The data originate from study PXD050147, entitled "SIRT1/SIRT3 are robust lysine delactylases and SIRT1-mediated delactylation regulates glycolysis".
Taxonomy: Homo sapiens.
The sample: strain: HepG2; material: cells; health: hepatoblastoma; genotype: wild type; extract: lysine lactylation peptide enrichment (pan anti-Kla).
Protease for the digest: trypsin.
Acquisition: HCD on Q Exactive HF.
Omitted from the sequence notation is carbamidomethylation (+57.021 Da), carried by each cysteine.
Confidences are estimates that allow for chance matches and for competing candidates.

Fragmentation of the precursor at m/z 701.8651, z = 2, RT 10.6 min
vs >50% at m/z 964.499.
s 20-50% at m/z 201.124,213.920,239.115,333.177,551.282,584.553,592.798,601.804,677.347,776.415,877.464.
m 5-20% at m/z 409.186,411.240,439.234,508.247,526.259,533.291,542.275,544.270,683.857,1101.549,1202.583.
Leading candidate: SITHSTVGSK(lac)GEK
Posterior probability: 0.85
Calculated monoisotopic mass: 1401.7100 Da
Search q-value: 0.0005
From protein: Histone-lysine N-methyltransferase EHMT1 (EHMT1, Q9H9B1)
Location: 318-330
Organism: Homo sapiens
Measured neutral mass: 1401.716 Da
Order taken from the database: S1-I2, G8-S9, G11-K13
Identified fragments: y9 = 964.50, y11++ = 601.80, y6 = 677.35, y8 = 877.46, y10++ = 551.28, b2 = 201.12, internal TH = 239.12, y11-H2O++ = 592.80, y7 = 776.42, y3 = 333.18, y10-H2O++ = 542.28, y10 = 1101.55, y4 = 533.29, b4 = 439.23, b5 = 526.26, b5-H2O = 508.25